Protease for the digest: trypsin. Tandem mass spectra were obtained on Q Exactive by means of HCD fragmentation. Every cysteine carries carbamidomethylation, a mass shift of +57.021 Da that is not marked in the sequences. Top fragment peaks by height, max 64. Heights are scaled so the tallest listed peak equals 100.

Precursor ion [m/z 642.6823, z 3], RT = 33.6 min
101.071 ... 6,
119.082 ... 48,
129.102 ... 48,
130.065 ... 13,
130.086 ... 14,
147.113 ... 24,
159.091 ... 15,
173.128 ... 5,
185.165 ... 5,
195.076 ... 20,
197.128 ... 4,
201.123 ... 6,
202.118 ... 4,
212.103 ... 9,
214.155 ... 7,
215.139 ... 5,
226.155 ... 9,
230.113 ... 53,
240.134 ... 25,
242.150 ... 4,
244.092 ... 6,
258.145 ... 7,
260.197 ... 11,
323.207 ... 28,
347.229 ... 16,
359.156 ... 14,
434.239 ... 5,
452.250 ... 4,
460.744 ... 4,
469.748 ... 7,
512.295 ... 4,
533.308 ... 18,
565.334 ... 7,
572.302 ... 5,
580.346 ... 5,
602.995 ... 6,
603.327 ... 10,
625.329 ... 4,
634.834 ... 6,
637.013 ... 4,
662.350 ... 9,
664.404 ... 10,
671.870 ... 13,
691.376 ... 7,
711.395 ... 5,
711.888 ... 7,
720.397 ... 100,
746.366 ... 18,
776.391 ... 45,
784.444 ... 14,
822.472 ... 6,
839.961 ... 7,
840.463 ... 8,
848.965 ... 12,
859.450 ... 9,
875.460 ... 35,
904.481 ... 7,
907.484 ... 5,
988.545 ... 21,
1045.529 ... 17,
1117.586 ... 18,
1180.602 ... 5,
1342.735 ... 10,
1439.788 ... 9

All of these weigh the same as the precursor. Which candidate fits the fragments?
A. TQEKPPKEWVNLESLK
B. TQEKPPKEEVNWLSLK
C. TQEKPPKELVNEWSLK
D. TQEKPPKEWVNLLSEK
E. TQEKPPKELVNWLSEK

Choose C, TQEKPPKELVNEWSLK. Ion matches (b and y): 14 for A, 14 for B, 18 for C, 12 for D and 15 for E.

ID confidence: firm
Fragment assignments: y12++ (720.397), b2 (230.113), y1-H2O (129.102), y6 (776.391), y7 (875.460), int(KPP) (323.207), int(EK-H2O) (240.134), y1 (147.113), y8 (988.545), y9 (1117.586), y4 (533.308), y3 (347.229), imm. W (159.091), y1-NH3 (130.086), y13++ (784.444), b3 (359.156), y11++ (671.870), y14++ (848.965), y2 (260.197), y11 (1342.735), int(PPKELV) (664.404), y5 (662.350), y12 (1439.788), int(KP) (226.155), b2-H2O (212.103), y14-H2O++ iso1 (840.463), y12-NH3++ (711.888), int(PPKEL) (565.334), y14-H2O++ (839.961), y15-NH3++ (904.481), b8++ (469.748), int(EK) (258.145), int(SL) (201.123), int(NE) (244.092), imm. Q (101.071), int(SL-CO) (173.128), y12-H2O++ (711.395), int(EKPP) (452.250), b8-H2O++ (460.744), a2 (202.118)